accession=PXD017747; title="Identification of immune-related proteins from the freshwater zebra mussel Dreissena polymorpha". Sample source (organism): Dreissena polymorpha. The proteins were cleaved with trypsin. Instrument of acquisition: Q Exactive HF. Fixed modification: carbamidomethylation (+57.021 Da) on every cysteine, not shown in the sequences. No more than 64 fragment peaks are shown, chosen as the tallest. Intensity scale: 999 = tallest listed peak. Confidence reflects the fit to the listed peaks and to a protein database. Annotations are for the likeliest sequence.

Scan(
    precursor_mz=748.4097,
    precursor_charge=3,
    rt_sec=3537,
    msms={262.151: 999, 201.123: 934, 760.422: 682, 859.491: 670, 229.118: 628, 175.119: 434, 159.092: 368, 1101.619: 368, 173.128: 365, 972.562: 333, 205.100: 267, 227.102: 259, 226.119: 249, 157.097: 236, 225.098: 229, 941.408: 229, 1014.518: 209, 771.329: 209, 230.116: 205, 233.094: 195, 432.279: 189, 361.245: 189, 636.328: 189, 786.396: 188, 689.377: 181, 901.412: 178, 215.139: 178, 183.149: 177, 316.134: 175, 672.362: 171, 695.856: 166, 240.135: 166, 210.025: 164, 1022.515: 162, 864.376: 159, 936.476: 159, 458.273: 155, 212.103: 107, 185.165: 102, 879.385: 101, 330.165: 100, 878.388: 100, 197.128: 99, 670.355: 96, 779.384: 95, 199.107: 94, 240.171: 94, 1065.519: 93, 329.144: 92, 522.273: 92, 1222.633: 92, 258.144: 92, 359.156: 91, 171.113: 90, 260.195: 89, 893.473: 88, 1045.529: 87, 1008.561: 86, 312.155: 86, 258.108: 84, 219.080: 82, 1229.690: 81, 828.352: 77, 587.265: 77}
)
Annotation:
m/z 201.123: a2
m/z 760.422: y7
m/z 859.491: y8
m/z 229.118: b2
m/z 1101.619: y10
m/z 972.562: y9
m/z 1014.518: b9
m/z 432.279: y4
m/z 361.245: y3
m/z 636.328: b11(2+)
m/z 689.377: y6
m/z 901.412: b8
m/z 672.362: y6-NH3
m/z 330.165: b3
m/z 329.144: internal AQE
m/z 359.156: internal ETQ
m/z 260.195: y2
m/z 312.155: b3-H2O
m/z 1229.690: y11
m/z 587.265: b5
Candidate sequences:
1. VETQEKDALKEIVAQEATLK (firm)
Modifications: none; Molecular formula: C97H167N25O35; Calculated monoisotopic mass: 2242.2056 Da; Precursor error: +0.7 ppm; Explained intensity: 41%; Cleavages seen: 13 of 19; Precursor neutral mass: 2242.207 Da